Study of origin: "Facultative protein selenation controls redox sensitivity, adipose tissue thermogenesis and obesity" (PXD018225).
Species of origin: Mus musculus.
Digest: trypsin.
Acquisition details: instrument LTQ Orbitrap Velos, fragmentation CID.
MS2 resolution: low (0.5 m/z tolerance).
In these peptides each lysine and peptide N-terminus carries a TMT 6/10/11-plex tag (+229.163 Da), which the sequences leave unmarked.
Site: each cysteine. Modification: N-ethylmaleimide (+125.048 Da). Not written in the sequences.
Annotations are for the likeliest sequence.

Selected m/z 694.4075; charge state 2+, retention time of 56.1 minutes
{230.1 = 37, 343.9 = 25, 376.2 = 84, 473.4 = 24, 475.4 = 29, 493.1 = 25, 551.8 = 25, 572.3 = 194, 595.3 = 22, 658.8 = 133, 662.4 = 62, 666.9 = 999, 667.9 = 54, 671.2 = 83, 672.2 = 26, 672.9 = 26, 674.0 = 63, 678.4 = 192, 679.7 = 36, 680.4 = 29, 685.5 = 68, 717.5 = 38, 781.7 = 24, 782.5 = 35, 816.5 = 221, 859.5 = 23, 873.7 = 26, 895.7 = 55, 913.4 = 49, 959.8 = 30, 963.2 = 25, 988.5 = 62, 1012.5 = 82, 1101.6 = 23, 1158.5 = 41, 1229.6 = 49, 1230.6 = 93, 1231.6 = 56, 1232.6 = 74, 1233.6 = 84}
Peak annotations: 376.2 -> y1; 475.4 -> y2; 572.3 -> b4; 685.5 -> parent-H2O^2; 816.5 -> y4; 913.4 -> b6; 988.5 -> y6; 1012.5 -> b7; 1101.6 -> y7
Likeliest peptide: GLGDCLVK (0.99)
Mods: only the fixed ones | Elemental formula: C56[13C]8H108N12[15N]2O17S | Calculated mass: 1386.7947 Da | Precursor error: +4.2 ppm | Explained intensity: 24% | Backbone bonds with an ion: 5 of 7 | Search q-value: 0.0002 | Protein: ADP/ATP translocase 2 (Slc25a5, P51881) | Taxon: Mus musculus | Precursor neutral mass: 1386.800 Da